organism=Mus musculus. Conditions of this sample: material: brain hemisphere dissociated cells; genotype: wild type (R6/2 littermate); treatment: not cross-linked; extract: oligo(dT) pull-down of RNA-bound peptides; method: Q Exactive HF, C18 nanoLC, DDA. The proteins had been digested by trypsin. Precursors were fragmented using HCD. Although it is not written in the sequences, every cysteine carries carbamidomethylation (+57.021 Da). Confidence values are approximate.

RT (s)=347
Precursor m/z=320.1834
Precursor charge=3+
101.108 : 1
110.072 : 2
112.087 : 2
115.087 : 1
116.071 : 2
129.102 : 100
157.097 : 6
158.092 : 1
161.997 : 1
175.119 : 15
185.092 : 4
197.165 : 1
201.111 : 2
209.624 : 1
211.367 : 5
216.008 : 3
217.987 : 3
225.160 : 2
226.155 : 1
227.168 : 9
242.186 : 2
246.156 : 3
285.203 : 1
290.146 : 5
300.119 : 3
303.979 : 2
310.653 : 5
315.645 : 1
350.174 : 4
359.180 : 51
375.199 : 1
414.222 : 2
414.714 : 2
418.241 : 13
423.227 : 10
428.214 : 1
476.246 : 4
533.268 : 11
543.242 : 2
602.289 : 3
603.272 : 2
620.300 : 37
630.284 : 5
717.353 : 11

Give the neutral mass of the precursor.
957.528 Da, i.e. (m/z − 1.00728) × 3.

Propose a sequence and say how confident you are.
* LKPSDKDR (high)

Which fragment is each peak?
359.180,y6^2+
620.300,y5
175.119,y1
418.241,y3
717.353,y6
533.268,y4
423.227,y7^2+
157.097,internal PS-CO
310.653,y5^2+
290.146,y2
185.092,internal PS
350.174,y6-H2O^2+
602.289,y5-H2O
300.119,internal PSD
414.714,y7-NH3^2+
225.160,b2-NH3
201.111,y3-NH3^2+
414.222,y7-H2O^2+
112.087,imm. R-NH3
242.186,b2
543.242,internal PSDKD
603.272,y5-NH3
209.624,y3^2+
101.108,imm. K
158.092,y1-NH3
428.214,internal KPSD
226.155,internal KP